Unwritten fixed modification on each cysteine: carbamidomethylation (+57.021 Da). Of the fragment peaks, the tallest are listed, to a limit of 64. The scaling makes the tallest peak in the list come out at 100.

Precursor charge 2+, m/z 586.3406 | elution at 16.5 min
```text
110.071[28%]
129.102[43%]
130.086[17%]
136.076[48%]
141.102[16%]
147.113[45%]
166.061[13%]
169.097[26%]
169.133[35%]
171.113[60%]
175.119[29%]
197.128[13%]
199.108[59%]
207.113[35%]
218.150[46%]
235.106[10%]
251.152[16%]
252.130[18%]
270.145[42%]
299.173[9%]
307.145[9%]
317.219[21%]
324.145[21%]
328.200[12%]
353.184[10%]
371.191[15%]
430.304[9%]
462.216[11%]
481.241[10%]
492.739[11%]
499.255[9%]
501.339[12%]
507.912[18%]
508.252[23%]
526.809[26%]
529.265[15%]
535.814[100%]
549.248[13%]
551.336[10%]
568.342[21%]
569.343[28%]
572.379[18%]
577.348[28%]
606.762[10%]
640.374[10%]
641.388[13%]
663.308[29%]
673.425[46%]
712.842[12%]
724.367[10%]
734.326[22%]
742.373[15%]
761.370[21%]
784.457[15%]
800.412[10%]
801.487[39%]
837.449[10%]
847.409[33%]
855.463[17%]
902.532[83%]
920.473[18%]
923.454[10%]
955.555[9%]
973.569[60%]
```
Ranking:
#1 TPATQTAALVAK | 99%
Molecular formula: C51H90N14O17
Calculated mass: 1170.6608 Da
Error: +5.0 ppm
Matched intensity: 57%
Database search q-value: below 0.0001
Stretches of unproven order: none
Marked peaks:
```text
110.071[28%] = ?
129.102[43%] = y1-18
130.086[17%] = y1-17
136.076[48%] = ?
141.102[16%] = int PA-28
147.113[45%] = y1
166.061[13%] = ?
169.097[26%] = int PA
169.133[35%] = ?
171.113[60%] = a2
175.119[29%] = ?
197.128[13%] = ?
199.108[59%] = b2
207.113[35%] = ?
218.150[46%] = y2
235.106[10%] = ?
251.152[16%] = ?
252.130[18%] = ?
270.145[42%] = b3
299.173[9%] = ?
307.145[9%] = ?
317.219[21%] = y3
324.145[21%] = ?
328.200[12%] = ?
353.184[10%] = b4-18
371.191[15%] = b4
430.304[9%] = y4
462.216[11%] = ?
481.241[10%] = b5-18
492.739[11%] = ?
499.255[9%] = b5
501.339[12%] = y5
507.912[18%] = ?
508.252[23%] = ?
526.809[26%] = y11-18(2+)
529.265[15%] = ?
535.814[100%] = y11(2+)
549.248[13%] = ?
551.336[10%] = ?
568.342[21%] = ?
569.343[28%] = ?
572.379[18%] = y6
577.348[28%] = ?
606.762[10%] = ?
640.374[10%] = ?
641.388[13%] = ?
663.308[29%] = ?
673.425[46%] = y7
712.842[12%] = ?
724.367[10%] = b8-18
734.326[22%] = ?
742.373[15%] = b8
761.370[21%] = ?
784.457[15%] = y8-17
800.412[10%] = ?
801.487[39%] = y8
837.449[10%] = b9-18
847.409[33%] = ?
855.463[17%] = b9
902.532[83%] = y9
920.473[18%] = ?
923.454[10%] = ?
955.555[9%] = y10-18
973.569[60%] = y10
```

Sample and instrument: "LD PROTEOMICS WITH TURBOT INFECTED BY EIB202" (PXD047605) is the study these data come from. Species: Scophthalmus maximus. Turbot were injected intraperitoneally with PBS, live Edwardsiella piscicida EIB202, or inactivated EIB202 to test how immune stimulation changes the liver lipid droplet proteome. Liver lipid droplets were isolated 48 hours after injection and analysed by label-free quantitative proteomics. Recorded for this sample: material: liver lipid droplets; time: 48 hours post-injection; treatment: PBS injection (control). Proteins were subjected to digestion with trypsin. The instrument was Q Exactive HF, and the fragmentation method was HCD.